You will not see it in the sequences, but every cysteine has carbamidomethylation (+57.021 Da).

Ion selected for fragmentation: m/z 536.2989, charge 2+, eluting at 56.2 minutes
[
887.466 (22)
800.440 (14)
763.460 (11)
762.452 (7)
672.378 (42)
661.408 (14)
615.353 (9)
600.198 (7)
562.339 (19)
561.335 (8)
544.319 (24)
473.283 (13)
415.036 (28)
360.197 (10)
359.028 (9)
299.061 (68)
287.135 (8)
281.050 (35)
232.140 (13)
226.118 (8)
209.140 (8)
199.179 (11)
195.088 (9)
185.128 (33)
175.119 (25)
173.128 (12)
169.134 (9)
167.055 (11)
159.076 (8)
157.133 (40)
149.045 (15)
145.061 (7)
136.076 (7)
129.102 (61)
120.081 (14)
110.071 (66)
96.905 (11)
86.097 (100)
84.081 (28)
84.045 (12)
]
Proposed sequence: unassigned

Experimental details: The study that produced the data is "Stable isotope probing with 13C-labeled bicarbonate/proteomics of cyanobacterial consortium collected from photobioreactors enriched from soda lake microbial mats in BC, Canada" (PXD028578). Conditions of this sample: organism: cyanobacterial consortium (Candidatus Phormidium alkaliphilum with heterotrophic bacteria); material: cell pellet; treatment: 13C-bicarbonate (2% 13C); setting: stirred photobioreactor, 16:8 h light:dark. Protein digestion was performed with trypsin. Spectra from Q Exactive, fragmentation method HCD.